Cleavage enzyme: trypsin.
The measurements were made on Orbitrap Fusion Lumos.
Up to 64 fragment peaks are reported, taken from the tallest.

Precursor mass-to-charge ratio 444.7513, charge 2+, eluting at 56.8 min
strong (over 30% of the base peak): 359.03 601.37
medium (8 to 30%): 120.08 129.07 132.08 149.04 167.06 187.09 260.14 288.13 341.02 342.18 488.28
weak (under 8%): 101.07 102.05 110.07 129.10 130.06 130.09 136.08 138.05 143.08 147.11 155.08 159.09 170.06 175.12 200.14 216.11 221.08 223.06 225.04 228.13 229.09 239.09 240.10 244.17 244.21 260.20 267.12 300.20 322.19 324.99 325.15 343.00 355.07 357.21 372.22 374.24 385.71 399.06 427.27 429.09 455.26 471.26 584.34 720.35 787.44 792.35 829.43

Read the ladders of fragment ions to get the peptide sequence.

Precursor m/z 444.7513, charge 2+, neutral mass 887.488 Da.

Reading from the C-terminal end, the y series starts at water plus a proton (19.018):
y1 147.11: +128.09 = K
y2 260.20: +113.09 = L/I
y3 374.24: +114.04 = N
y4 488.28: +114.04 = N
y5 601.37: +113.09 = L/I
y6 787.44: +186.07 = W
What remains between the final y ion and the whole peptide (MH+)? 101.06 = T

This spectrum was matched to TWLNNLK, which has a computed mass of 887.487 Da. The steps do not tell L from I, so the letters chosen there are not shown by the ladders.

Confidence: 99%
Explained peaks: 601.37 (y5), 260.14 (a2), 288.13 (b2), 342.18 (internal LNN), 488.28 (y4), 129.10 (y1-H2O), 385.71 (y6-NH3++), 147.11 (y1), 787.44 (y6), 159.09 (immonium W), 374.24 (y3), 260.20 (y2), 471.26 (y4-NH3), 130.09 (y1-NH3), 357.21 (y3-NH3), 455.26 (internal LNNL), 584.34 (y5-NH3)